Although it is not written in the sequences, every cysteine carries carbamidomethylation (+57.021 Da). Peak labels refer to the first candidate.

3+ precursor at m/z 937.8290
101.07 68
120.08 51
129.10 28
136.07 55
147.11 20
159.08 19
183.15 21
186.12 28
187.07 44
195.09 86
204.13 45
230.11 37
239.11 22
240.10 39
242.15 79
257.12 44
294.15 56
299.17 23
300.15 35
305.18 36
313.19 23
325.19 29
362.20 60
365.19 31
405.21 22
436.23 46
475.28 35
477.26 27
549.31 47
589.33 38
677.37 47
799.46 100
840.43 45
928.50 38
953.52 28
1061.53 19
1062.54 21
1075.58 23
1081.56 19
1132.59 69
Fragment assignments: 147.11 is y1 +K | 204.13 is y2 +G | 305.18 is y3 +T | 362.20 is y4 +G | 475.28 is y5 +L | 589.33 is y6 +N | 799.46 is y8 +PI | 928.50 is y9 +E | 1075.58 is y10 +F | 1132.59 is y11 +G | 195.09 is b2 +GH | 294.15 is b3 +V | 365.19 is b4 +A | 436.23 is b5 +A | 549.31 is b6 +L | 677.37 is b7 +Q | 840.43 is b8 +Y | 953.52 is b9 +L | 477.26 is b9 2+ | 1081.56 is b10 +Q | 129.10 is y1-H2O | 186.12 is y2-H2O | 159.08 is internal-GT | 230.11 is internal-QT | 242.15 is internal-LQ | 257.12 is internal-QQ | 299.17 is internal-QLG | 313.19 is internal-ALQ | 325.19 is internal-PIN | 405.21 is internal-LQY | 101.07 is Imm-Q | 120.08 is Imm-F | 136.07 is Imm-Y
Leading candidate: GHVAALQYLQQQTQLGFEPINLGTGK 99%
PTMs: none; Formula: C126H199N35O38; Error: -2.3 ppm; Neutral mass: 2810.465 Da; Residues whose order the peaks leave open: G1-H2, Q11-L15, P19-I20

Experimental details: The protease here was trypsin. Spectra were acquired by HCD fragmentation; the instrument was Q Exactive.